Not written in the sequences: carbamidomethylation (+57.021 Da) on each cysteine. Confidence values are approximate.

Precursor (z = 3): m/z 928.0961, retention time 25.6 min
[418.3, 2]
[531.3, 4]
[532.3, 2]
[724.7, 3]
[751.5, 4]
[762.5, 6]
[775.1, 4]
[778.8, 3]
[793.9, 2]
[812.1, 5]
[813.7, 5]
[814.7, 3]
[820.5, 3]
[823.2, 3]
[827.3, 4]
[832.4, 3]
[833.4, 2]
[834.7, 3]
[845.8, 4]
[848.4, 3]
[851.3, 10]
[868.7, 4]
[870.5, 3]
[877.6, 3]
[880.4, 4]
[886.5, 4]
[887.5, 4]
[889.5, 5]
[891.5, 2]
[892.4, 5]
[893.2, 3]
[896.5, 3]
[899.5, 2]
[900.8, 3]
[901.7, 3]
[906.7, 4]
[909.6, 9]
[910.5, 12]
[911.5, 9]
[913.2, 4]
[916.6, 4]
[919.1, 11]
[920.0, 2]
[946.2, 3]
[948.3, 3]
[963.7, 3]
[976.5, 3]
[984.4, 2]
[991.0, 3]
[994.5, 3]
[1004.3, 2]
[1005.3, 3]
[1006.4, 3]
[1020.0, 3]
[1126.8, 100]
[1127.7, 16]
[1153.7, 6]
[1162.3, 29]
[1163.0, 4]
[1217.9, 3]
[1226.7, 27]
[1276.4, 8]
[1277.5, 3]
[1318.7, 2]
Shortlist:
  ACVEAPM[Oxidation]GNPICSLHDQGAGGNGNVLK [high]
Calculated mass: 2781.2633 Da | Error: +1.1 ppm | Share of listed intensity explained: 48% | Protein match: Phosphoribosylformylglycinamidine synthase (PFAS, F7DW21) | Residues: 558-584 | Neutral mass: 2781.266 Da | Order not fixed by the main ion series: A1-C2, P6-G8, I11-H15, D16-Q17, G18-L26
Explained peaks: 886.5 y10+ | 870.5 y17++ | 919.1 y18++ | 1126.8 y22++ | 1162.3 y23++ | 1226.7 y24++ | 851.3 y25+++ | 531.3 b5+ | 832.4 b8+ | 827.3 b15++ | 1318.7 b26++

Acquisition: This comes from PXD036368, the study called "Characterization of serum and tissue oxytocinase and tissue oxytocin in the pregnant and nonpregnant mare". Source species: Equus caballus. Proteolysis: trypsin. Run on Orbitrap Fusion. The fragment scans are low resolution (about ±0.5 m/z).